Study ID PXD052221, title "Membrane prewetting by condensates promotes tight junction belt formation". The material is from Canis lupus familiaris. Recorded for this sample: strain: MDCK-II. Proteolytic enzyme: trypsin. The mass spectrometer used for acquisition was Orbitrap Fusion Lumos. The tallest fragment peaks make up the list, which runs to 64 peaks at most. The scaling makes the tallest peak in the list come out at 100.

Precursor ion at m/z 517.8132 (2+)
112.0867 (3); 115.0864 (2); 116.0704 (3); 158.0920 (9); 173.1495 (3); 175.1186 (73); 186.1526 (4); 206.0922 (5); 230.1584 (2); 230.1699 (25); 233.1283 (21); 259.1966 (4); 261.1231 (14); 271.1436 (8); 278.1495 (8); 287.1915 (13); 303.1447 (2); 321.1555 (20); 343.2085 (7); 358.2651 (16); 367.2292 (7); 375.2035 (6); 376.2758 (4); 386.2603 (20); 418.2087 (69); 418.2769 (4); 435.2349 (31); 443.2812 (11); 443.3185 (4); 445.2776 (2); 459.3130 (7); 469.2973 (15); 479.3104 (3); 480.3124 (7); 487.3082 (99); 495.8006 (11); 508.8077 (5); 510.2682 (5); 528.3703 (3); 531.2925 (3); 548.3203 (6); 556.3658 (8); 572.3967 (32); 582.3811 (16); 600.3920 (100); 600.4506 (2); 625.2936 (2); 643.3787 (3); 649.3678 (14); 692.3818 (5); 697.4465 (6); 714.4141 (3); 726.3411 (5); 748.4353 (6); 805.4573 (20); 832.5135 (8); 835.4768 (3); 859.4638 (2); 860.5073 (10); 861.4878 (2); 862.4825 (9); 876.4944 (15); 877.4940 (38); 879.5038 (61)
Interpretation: [TMT6plex]-GVTIPYR (high, 99%)
Mods: a TMT 6/10/11-plex tag on the N-terminus
Calculated mass: 1033.6123 Da
Precursor error: -0.5 ppm
Bonds covered: 6 of 6
Measured neutral mass: 1033.612 Da
Peaks accounted for: 112.0867 (imm. R-NH3), 158.0920 (y1-NH3+), 175.1186 (y1+), 230.1699 (tag ion), 233.1283 (int PY-CO), 259.1966 (a1+), 261.1231 (int PY), 287.1915 (b1+), 321.1555 (y2-NH3+), 358.2651 (a2+), 386.2603 (b2+), 418.2087 (y3-NH3+), 435.2349 (y3+), 459.3130 (a3+), 469.2973 (b3-H2O+), 487.3082 (b3+), 508.8077 (prec-H2O++), 531.2925 (y4-NH3+), 548.3203 (y4+), 572.3967 (a4+), 582.3811 (b4-H2O+), 600.3920 (b4+), 649.3678 (y5+), 697.4465 (b5+), 748.4353 (y6+), 832.5135 (a6+), 860.5073 (b6+)